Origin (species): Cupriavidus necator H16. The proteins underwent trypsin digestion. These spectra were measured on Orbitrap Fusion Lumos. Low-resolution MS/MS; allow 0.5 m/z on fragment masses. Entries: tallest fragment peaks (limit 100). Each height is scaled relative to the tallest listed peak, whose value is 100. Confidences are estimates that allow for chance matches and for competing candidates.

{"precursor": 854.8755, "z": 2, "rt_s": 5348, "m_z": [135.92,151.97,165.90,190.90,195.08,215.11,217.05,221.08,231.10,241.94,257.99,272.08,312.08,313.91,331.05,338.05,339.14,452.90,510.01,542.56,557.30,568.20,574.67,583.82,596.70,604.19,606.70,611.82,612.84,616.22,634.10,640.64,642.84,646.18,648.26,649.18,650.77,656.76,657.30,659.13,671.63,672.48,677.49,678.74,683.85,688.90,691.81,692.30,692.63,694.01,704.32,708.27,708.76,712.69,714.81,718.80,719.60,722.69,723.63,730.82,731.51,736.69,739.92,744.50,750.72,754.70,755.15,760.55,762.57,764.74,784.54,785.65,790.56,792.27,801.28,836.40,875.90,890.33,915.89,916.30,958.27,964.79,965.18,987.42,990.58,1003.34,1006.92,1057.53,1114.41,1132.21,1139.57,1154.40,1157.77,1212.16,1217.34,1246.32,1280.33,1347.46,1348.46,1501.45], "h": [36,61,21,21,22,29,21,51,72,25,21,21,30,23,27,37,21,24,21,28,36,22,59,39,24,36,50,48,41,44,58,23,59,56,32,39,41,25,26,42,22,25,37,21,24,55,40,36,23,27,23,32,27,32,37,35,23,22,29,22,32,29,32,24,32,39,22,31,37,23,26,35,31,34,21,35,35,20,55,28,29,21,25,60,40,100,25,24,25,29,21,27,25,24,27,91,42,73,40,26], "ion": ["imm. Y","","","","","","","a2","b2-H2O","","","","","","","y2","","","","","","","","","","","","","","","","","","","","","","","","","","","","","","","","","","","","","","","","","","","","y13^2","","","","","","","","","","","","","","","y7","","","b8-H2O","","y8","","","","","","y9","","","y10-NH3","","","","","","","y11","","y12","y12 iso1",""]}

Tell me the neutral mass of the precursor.
1707.736 Da = 2 × (m/z − 1.00728).

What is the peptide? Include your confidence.
FTLTDQSDDGAGYYR
Probability correct: 99%

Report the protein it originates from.
Tetratricopeptide repeat protein (H16_A3629, Q0K5N5), residues 285 to 299.